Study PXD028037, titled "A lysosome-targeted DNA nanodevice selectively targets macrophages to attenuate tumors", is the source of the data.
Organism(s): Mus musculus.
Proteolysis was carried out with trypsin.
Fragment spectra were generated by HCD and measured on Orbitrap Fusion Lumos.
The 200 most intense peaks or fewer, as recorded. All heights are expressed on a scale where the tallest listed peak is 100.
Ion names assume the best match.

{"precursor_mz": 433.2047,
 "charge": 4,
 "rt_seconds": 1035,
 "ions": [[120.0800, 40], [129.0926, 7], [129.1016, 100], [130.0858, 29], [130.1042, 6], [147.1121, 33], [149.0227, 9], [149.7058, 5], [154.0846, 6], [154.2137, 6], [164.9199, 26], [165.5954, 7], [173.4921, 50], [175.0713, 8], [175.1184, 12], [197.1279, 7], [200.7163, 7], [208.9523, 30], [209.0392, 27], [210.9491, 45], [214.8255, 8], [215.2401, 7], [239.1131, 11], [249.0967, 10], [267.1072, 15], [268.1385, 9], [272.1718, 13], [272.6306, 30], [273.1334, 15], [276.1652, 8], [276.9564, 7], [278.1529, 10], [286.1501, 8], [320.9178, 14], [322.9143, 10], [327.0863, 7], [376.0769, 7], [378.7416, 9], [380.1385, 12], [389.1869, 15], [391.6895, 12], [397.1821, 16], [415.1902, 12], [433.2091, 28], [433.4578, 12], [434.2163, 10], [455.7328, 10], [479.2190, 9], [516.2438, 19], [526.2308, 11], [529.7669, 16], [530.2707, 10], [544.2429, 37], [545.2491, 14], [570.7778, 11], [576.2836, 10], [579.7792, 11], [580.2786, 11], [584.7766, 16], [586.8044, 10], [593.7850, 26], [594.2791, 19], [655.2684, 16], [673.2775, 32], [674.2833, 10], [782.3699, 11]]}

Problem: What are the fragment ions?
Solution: 147.1121 y1, 278.1529 y2, 272.6306 y4(2+), 782.3699 y6, 391.6895 y6(2+), 455.7328 y7(2+), 286.1501 b2, 415.1902 b3, 544.2429 b4, 673.2775 b5, 593.7850 b9(2+), 129.1016 y1-18, 130.0858 y1-17, 389.1869 y3-18, 268.1385 b2-18, 397.1821 b3-18, 526.2308 b4-18, 655.2684 b5-18, 516.2438 b8-18(2+), 584.7766 b9-18(2+), 239.1131 int(TH), 249.0967 int(HE-18), 267.1072 int(HE), 120.0800 imm F, 130.1042 y1-18 13C, 273.1334 y4(2+) 13C, 545.2491 b4 13C, 674.2833 b5 13C

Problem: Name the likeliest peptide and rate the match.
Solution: EREEEFKTHHEMK, probability 99%

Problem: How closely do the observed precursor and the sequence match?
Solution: We calculate m/z 433.2045, so the error is +0.4 ppm.

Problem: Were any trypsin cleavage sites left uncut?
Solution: It contains 2, located after R2 and K7.

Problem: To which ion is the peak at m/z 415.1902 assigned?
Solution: The peak at m/z 415.1902 comes from b3, that is, the first 3 residues (ERE), charge 1+.